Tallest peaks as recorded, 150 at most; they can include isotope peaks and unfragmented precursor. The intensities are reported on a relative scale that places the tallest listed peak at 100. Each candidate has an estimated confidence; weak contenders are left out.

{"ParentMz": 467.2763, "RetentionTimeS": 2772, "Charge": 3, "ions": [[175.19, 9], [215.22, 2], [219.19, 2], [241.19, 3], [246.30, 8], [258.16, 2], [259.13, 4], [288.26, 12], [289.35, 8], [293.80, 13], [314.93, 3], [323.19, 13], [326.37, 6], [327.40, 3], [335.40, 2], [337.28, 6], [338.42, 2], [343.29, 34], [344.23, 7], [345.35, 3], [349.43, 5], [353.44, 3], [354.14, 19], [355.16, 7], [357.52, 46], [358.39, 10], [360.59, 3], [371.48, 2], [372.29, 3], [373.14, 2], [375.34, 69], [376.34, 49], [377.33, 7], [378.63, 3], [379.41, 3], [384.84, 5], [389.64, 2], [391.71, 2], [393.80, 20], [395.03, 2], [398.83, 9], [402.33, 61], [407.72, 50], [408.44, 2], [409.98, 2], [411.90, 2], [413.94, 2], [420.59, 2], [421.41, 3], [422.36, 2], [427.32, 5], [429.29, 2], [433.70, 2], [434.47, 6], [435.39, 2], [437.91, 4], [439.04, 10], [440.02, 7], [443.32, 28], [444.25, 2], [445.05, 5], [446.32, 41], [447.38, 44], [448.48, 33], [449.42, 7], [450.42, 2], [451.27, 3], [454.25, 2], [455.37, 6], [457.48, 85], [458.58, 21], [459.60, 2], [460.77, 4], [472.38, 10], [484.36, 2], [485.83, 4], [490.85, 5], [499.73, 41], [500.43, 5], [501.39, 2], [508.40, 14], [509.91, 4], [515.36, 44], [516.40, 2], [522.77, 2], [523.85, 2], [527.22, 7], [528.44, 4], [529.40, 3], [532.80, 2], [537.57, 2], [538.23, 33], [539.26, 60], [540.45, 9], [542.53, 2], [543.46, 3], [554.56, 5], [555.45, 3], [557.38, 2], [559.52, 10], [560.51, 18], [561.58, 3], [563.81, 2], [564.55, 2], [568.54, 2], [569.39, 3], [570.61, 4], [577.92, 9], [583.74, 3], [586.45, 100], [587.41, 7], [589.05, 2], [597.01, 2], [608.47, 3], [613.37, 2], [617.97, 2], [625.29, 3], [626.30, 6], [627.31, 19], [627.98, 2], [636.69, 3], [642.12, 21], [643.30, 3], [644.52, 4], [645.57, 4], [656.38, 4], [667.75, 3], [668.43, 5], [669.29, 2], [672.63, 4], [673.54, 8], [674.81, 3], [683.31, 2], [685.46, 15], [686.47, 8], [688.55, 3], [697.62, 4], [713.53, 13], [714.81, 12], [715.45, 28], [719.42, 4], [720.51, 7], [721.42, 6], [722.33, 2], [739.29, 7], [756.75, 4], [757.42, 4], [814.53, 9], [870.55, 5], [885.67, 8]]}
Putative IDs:
1) KTLEN(deam)GAVALGVVK (probable)
Modified residues: deamidation on N5 | Chemical formula: C62H110N16O20 | Monoisotopic mass: 1398.8082 Da | Error: -0.8 ppm | Protein: Na(+)-translocating NADH-quinone reductase subunit C (nqrC, A0A6I0QNP5) | Residues: 172-185 | Organism: Bacteroides thetaiotaomicron | Neutral mass: 1398.807 Da | Order taken from the database: K1-E4, N5-A7, G11-V12, V13-K14
Peak assignments: 246.30: y2, 293.80: y6 2+, 343.29: b3 or y7 2+, 402.33: y4, 407.72: b8 2+ or y9 2+, 443.32: b9 2+, 472.38: b4, 499.73: b10 2+, 515.36: y5, 516.40: y5 isotope, 577.92: b12 2+, 586.45: y6, 627.31: b6-NH3 or b13 2+, 685.46: y7, 686.47: y7 isotope, 715.45: b7, 814.53: b8

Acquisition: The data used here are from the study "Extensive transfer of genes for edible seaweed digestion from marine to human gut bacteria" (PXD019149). The sample is from Bacteroides thetaiotaomicron. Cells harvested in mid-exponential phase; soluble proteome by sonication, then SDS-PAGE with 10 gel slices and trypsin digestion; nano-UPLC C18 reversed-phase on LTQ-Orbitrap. The sample: strain: 3731. The digest was prepared with trypsin. Instrument and fragmentation method: LTQ Orbitrap Classic, CID. Fragment tolerance: 0.5 m/z.